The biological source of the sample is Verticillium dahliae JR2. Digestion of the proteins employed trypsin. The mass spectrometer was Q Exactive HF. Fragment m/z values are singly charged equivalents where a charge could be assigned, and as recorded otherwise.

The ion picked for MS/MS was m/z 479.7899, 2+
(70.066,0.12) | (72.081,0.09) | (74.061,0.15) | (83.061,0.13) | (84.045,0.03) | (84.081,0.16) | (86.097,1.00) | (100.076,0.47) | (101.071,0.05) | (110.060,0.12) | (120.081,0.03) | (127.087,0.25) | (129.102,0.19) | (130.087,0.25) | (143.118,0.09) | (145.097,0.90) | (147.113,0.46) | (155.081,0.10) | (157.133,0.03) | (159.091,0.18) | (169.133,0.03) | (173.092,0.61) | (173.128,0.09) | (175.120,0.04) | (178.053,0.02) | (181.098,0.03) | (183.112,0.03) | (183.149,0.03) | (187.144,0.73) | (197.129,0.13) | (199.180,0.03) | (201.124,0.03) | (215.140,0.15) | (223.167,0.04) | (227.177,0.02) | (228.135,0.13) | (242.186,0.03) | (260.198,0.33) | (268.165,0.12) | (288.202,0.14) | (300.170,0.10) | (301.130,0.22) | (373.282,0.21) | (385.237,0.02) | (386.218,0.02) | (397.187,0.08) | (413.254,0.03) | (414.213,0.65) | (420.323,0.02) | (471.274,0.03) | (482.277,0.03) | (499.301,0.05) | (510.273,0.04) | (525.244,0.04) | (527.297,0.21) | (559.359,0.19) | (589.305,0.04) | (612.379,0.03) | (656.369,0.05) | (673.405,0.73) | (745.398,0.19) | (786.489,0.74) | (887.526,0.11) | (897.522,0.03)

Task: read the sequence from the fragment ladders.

Precursor record: m/z 479.7899 | charge 2+ | neutral mass 957.565 Da.

The y series is read from the C-terminus and starts from water plus a proton (19.018):
y1 147.113: +128.095 = K
y2 260.198: +113.085 = L/I
y3 373.282: +113.084 = L/I
y4 559.359: +186.077 = W
y5 673.405: +114.046 = N
y6 786.489: +113.084 = L/I
Final y -> MH+: 172.08 = a gap, perhaps A + T

Reading, N- to C-terminus: (172.08 Da)LNWLLK (unresolved stretches are given as masses). L is written for L/I.

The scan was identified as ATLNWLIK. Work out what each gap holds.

172.08 Da is AT, whose residues add up to 172.085.
The peptide's calculated mass is 957.565 Da.

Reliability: firm, 99%
Identified fragments: immonium L/I = 86.097, a2 = 145.097, y6 = 786.489, y5 = 673.405, int. TL-CO = 187.144, int. LNW = 414.213, b2 = 173.092, y1 = 147.113, y2 = 260.198, y1-NH3 = 130.087, int. NW = 301.130, int. LNWL = 527.297, y3 = 373.282, y1-H2O = 129.102, y4 = 559.359, immonium W = 159.091, immonium K-NH3 = 84.081, int. TL = 215.140, immonium T = 74.061, int. LN = 228.135, int. TL-H2O = 197.129, b3-H2O = 268.165, b2-H2O = 155.081, int. WL = 300.170, prec-NH3 2+ = 471.274, int. LI-CO = 199.180, int. WLI = 413.254, y2-H2O = 242.186, int. LI = 227.177, y6-NH3 2+ = 385.237